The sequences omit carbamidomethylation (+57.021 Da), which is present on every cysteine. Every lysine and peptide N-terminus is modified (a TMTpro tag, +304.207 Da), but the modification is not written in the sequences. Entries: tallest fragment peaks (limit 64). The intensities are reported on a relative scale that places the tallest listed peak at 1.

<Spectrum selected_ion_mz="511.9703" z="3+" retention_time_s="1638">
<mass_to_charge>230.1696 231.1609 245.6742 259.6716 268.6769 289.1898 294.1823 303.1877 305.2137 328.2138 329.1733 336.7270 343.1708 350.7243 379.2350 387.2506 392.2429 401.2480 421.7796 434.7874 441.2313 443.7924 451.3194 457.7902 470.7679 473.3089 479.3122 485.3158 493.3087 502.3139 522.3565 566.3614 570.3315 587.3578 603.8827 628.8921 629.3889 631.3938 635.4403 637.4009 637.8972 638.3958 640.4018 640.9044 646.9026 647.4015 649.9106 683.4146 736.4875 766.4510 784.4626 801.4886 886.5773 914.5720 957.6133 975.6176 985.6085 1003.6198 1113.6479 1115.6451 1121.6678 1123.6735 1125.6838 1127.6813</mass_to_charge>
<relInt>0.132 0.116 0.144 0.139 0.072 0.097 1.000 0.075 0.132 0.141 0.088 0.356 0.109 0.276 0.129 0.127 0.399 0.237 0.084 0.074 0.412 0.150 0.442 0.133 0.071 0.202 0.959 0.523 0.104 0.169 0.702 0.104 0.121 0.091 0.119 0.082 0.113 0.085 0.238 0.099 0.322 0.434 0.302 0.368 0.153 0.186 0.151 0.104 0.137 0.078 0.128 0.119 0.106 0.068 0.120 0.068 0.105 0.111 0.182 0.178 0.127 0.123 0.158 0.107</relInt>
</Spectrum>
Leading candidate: RGS(+79.97)LTIAK
Confidence: 99%
Mods: phosphorylation on S3
Calculated monoisotopic mass: 1532.8937 Da
Mass error: -3.0 ppm
Intensity explained: 44%
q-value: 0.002
Measured neutral mass: 1532.889 Da
Assignments: y1 at 451.3194, y2 at 522.3565, y3 at 635.4403, y4 at 736.4875, b1++ at 231.1609, b2++ at 259.6716, b3++ at 343.1708, y7-H3PO4 at 975.6176, b3-H3PO4 at 587.3578, b3-H3PO4++ at 294.1823, b4-H3PO4++ at 350.7243, b5-H3PO4 at 801.4886, b5-H3PO4++ at 401.2480, b5-H2O++ at 441.2313, b6-H3PO4 at 914.5720, b6-H3PO4++ at 457.7902, b7-H3PO4 at 985.6085, b7-H3PO4++ at 493.3087, precursor-H3PO4+++ at 479.3122, tag ion at 305.2137

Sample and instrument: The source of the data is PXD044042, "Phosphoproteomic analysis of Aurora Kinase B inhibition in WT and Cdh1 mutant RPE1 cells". The sample was prepared from Homo sapiens. Sample conditions: strain: RPE1; material: cells; tmt mix: wild type and Cdh1 mutant, barasertib and untreated. The protease here was trypsin. Fragment spectra were generated by HCD and measured on Orbitrap Eclipse.